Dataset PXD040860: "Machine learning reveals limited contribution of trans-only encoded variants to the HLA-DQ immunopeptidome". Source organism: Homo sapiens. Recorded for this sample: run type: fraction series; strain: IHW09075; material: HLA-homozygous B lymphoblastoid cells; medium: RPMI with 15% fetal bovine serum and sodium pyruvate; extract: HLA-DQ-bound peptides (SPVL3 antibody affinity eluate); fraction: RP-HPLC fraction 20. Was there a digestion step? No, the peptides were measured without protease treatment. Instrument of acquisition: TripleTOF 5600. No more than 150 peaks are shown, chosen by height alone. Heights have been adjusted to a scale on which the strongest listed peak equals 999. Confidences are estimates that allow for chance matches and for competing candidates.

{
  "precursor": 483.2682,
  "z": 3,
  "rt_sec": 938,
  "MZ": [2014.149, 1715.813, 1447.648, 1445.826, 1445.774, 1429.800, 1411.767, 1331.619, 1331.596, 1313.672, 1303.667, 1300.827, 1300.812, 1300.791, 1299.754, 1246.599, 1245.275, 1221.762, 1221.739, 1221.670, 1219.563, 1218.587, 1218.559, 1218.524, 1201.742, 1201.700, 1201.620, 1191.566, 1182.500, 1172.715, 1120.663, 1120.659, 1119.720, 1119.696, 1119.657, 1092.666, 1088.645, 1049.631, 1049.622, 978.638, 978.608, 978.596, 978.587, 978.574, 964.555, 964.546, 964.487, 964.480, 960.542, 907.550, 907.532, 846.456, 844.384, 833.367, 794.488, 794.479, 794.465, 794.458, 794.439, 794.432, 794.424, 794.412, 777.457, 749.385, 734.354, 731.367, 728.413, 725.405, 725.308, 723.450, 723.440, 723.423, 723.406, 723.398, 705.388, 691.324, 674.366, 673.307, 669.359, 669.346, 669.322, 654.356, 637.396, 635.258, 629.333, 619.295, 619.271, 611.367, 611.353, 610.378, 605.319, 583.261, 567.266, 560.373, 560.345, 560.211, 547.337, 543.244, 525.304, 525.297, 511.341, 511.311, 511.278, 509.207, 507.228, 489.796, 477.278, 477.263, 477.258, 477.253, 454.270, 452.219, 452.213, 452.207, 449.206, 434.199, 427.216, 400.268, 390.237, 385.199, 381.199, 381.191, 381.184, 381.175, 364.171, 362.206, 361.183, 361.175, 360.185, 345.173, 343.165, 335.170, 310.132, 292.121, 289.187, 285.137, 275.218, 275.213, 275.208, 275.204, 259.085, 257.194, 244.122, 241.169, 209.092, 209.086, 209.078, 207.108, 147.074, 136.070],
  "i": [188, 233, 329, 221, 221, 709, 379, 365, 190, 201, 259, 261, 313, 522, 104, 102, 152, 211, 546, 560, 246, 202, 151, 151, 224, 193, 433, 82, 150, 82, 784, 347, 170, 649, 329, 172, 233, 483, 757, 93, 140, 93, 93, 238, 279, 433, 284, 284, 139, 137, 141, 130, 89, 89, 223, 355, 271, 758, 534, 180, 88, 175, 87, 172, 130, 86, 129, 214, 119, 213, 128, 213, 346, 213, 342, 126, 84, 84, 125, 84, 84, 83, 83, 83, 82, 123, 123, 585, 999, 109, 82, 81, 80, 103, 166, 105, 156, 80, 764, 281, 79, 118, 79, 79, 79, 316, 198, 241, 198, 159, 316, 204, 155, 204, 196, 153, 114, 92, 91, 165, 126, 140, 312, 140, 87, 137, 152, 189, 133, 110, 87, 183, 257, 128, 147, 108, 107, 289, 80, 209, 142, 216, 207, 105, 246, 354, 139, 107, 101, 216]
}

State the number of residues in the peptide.
The peptide is 14 residues long.

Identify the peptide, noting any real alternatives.
EPTAAAIAYGLDKK [0.99]

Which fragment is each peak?
209.092 = b2-H2O+, 275.204 = y2+, 310.132 = b3-H2O+, 362.206 = y6++, 381.175 = b4-H2O+, 390.237 = y3+, 449.206 = int. YGLD, 452.213 = b5-H2O+, 454.270 = y8++, 477.263 = prec-H2O+++, 489.796 = y9++, 525.304 = y10++, 560.345 = y5+, 611.353 = y12++, 654.356 = b7+, 705.388 = y6-H2O+, 723.406 = y6+, 725.405 = b8+, 794.439 = y7+, 907.532 = y8+, 960.542 = y9-H2O+, 978.574 = y9+, 1049.622 = y10+, 1120.659 = y11+, 1221.670 = y12+

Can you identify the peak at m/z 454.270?
m/z 454.270 is identified as y8++, representing the last 8 residues (IAYGLDKK), charge 2+.

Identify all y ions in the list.
y2, y3, y5, y6, y7, y8, y9, y10, y11 and y12.